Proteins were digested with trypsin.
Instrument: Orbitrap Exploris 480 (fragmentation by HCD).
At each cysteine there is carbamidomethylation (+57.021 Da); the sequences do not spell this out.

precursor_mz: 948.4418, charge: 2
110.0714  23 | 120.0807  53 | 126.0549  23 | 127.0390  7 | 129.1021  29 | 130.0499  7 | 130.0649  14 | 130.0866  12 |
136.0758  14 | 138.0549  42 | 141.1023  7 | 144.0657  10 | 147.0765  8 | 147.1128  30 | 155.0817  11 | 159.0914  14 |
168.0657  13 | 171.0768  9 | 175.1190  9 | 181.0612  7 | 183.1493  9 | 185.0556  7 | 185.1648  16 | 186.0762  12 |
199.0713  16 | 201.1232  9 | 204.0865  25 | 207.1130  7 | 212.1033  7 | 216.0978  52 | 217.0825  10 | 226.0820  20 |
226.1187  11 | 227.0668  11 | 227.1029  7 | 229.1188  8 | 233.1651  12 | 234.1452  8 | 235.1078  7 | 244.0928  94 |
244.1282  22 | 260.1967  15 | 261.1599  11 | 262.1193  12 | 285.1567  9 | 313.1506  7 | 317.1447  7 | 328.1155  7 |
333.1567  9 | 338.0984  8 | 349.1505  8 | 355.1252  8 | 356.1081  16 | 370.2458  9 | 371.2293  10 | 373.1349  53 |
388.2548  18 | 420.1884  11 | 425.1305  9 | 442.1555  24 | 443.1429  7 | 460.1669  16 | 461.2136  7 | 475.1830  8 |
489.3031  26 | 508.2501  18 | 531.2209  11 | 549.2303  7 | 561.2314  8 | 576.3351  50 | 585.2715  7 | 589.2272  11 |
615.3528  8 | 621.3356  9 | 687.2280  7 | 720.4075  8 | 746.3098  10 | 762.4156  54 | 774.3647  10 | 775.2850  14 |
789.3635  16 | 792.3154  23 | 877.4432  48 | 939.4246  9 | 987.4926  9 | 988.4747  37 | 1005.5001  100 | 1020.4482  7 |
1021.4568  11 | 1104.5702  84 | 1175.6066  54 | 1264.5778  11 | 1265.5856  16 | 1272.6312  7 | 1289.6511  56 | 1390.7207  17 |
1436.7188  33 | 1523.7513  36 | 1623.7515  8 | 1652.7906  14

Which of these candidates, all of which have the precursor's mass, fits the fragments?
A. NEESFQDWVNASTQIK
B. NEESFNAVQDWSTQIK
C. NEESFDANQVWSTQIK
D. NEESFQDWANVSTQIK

Pick B, NEESFNAVQDWSTQIK.

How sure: firm, 99%
Matched peaks: immonium F at 120.0807 | y1-H2O at 129.1021 | y1-NH3 at 130.0866 | y1 at 147.1128 | immonium W at 159.0914 | internal-ES-H2O at 199.0713 | internal-SF-CO at 207.1130 | a2 at 216.0978 | internal-ES at 217.0825 | b2-H2O at 226.0820 | b2-NH3 at 227.0668 | internal-SF at 235.1078 | b2 at 244.0928 | y2 at 260.1967 | internal-FN at 262.1193 | internal-NAV at 285.1567 | internal-STQ at 317.1447 | internal-FNA at 333.1567 | internal-SFN at 349.1505 | b3-H2O at 355.1252 | b3-NH3 at 356.1081 | y3-H2O at 370.2458 | y3-NH3 at 371.2293 | b3 at 373.1349 | y3 at 388.2548 | internal-SFNA at 420.1884 | b4-H2O at 442.1555 | b4-NH3 at 443.1429 | b4 at 460.1669 | y4 at 489.3031 | y5 at 576.3351 | b5-H2O at 589.2272 | y6 at 762.4156 | b7-NH3 at 775.2850 | b7 at 792.3154 | y7 at 877.4432 | y8-H2O at 987.4926 | y8-NH3 at 988.4747 | y8 at 1005.5001 | y9 at 1104.5702 | y10 at 1175.6066 | y11-NH3 at 1272.6312 | y11 at 1289.6511 | y12 at 1436.7188 | y13 at 1523.7513 | y14 at 1652.7906